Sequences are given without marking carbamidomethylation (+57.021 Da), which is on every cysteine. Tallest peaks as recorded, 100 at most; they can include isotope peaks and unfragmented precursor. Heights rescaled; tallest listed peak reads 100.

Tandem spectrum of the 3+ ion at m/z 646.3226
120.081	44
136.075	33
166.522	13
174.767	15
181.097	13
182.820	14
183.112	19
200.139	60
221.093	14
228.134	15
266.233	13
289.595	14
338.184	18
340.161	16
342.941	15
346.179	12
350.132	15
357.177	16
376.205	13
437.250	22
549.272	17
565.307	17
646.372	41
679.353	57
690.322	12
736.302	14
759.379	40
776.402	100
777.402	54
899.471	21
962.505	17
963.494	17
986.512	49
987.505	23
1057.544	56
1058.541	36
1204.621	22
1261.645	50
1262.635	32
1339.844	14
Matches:
1) NLEGYVGFAN(-nh3)LPNQVYR (confidence 70%)
2) other (confidence 30%)
Observed mass: 1935.946 Da
Fragment annotation:
m/z 120.08: immonium F
m/z 136.08: immonium Y
m/z 200.14: a2
m/z 221.09: int. GY
m/z 228.13: b2
m/z 338.18: y2
m/z 340.16: int. PNQ
m/z 357.18: b3
m/z 437.25: y3
m/z 565.31: y4
m/z 679.35: y5
m/z 759.38: y6-NH3
m/z 776.40: y6
m/z 777.40: y6 isotope
m/z 986.51: y8
m/z 1057.54: y9
m/z 1058.54: y9 isotope
m/z 1204.62: y10
m/z 1261.65: y11

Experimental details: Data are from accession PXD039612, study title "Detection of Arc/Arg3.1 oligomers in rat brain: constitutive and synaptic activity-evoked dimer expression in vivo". Organism of origin: Rattus norvegicus. Protease for the digest: trypsin. Fragmentation was carried out by HCD, with Orbitrap Exploris 480 as the instrument.